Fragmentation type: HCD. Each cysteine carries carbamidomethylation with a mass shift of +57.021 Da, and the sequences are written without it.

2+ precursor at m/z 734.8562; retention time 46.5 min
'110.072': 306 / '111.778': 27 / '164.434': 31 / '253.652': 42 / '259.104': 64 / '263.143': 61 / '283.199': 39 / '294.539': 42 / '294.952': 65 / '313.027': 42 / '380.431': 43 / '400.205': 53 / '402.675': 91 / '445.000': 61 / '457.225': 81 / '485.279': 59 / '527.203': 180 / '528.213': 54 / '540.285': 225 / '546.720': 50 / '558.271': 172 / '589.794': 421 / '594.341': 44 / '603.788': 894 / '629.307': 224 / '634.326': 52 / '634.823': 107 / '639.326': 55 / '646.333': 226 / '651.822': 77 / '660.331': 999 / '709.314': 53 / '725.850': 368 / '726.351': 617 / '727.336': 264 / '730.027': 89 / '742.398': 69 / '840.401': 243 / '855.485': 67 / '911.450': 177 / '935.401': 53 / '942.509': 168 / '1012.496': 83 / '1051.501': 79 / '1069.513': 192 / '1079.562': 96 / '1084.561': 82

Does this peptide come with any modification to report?
None to report.

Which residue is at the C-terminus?
Methionine [M].

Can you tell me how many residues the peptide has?
It contains 14 residues.

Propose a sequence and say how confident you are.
{"SNGMHSLIATGHLM": 0.99}

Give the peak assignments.
110.072 is immonium H; 259.104 is b3; 263.143 is y2; 400.205 is y3; 457.225 is y4; 527.203 is b5; 540.285 is y10++; 558.271 is y5; 603.788 is b12++; 629.307 is y6; 634.326 is y12++; 651.822 is b13-NH3++; 660.331 is b13++; 709.314 is b7-H2O; 725.850 is p-H2O++; 726.351 is p-NH3++; 742.398 is y7; 840.401 is b8; 855.485 is y8; 911.450 is b9; 942.509 is y9; 1012.496 is b10; 1051.501 is b11-H2O; 1069.513 is b11; 1079.562 is y10